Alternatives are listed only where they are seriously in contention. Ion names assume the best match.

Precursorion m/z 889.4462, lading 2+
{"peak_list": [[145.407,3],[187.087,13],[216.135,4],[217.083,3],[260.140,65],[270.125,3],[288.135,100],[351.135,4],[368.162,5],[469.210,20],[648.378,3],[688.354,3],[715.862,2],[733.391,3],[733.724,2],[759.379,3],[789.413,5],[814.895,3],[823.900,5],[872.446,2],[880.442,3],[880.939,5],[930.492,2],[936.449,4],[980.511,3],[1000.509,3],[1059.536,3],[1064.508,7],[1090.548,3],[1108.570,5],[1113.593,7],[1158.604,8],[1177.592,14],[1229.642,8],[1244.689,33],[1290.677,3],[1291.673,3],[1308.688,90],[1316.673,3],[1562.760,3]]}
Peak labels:
| m/z | ion |
|---|---|
| 1090.548 | y10 |
| 1562.760 | y14 |
| 216.135 | b2 +SK |
| 688.354 | b6 |
| 930.492 | b8 +NK |
| 1059.536 | b9 +E |
| 1158.604 | b10 +V |
| 1229.642 | b11 +A |
| 1316.673 | b12 +S |
| 715.862 | b13++ +N |
| 759.379 | b14++ +S |
| 823.900 | b15++ +E |
| 814.895 | b15-H2O++ |
| 880.442 | parent-H2O++ |
| 880.939 | parent-NH3++ |
Sequences that fit: {"SKTEELNKEVASNSEL": 0.90}
Mods: none
Calculated monoisotopic mass: 1776.8741 Da
Protein match: Keratin, type I cytoskeletal 16 (KRT16, P08779)
Species: Homo sapiens
Precursor neutral mass: 1776.878 Da

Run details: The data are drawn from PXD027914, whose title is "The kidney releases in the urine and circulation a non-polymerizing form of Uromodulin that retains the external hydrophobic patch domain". The biological material was derived from Homo sapiens. The sample: method: Orbitrap Fusion Lumos, chymotrypsin digest, EThcD. For digestion, chymotrypsin was used. Which fragmentation method? HCD.